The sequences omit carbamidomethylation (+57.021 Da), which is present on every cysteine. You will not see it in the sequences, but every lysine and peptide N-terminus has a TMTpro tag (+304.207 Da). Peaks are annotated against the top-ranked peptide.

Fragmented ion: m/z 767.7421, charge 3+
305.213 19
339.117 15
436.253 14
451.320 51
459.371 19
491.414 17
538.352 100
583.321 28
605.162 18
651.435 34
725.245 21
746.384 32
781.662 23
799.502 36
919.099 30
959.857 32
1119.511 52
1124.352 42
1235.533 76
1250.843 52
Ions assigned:
y1	451.320
y2	538.352
y3	651.435
b1	436.253
b2	583.321
b3	746.384
b7	1119.511
intact tag	305.213
Best match: MFYGNSDDIGVFLSK
Probability correct: 0.99
Calculated mass: 2300.2008 Da
Mass error: +1.6 ppm
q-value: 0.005
Species: Homo sapiens
Precursor neutral mass: 2300.204 Da
Residues the ladder does not order: G4-D7, D8-F12

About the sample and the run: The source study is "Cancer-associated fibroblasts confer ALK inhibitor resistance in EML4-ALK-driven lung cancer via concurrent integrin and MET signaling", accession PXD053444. Organism: Homo sapiens. Recorded for this sample: run type: fraction series; extract: whole proteome (no phospho-enrichment); tmt channels: vehicle (DMSO) or ALK inhibitor (AL1), monoculture or coculture with fibroblasts, 4 replicates each; fraction: 22. The peptides come from proteins digested with trypsin. Run on Q Exactive.